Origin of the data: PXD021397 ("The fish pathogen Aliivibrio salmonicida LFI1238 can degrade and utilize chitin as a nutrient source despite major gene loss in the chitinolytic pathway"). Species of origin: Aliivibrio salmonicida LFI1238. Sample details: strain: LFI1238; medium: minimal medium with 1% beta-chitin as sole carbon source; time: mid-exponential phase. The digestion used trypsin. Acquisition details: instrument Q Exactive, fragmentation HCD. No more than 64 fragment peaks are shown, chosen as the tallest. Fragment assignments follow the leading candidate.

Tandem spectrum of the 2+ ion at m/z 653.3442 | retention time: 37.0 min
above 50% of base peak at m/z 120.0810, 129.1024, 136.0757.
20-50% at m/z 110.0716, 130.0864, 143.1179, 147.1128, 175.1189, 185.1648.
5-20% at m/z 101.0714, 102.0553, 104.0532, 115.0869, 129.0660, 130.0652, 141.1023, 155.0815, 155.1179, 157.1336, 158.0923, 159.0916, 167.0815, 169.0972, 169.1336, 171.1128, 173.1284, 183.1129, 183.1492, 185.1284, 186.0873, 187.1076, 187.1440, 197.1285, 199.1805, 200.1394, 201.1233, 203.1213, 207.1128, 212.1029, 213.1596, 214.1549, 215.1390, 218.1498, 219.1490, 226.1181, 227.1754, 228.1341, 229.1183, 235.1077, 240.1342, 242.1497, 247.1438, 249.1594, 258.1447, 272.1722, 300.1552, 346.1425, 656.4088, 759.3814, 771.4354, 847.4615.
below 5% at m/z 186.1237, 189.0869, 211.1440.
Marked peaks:
mz,ion
104.0532,immonium M
158.0923,y1-17
175.1189,y1
203.1213,a2
346.1425,b3
847.4615,y8
Ranking:
1. VMDLSVLNATSR (90%)
Molecular formula: C54H96N16O19S
Monoisotopic mass: 1304.6758 Da
Precursor mass error: -1.5 ppm
Cleavages seen: 3 of 11
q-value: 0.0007
Protein's organism: Aliivibrio salmonicida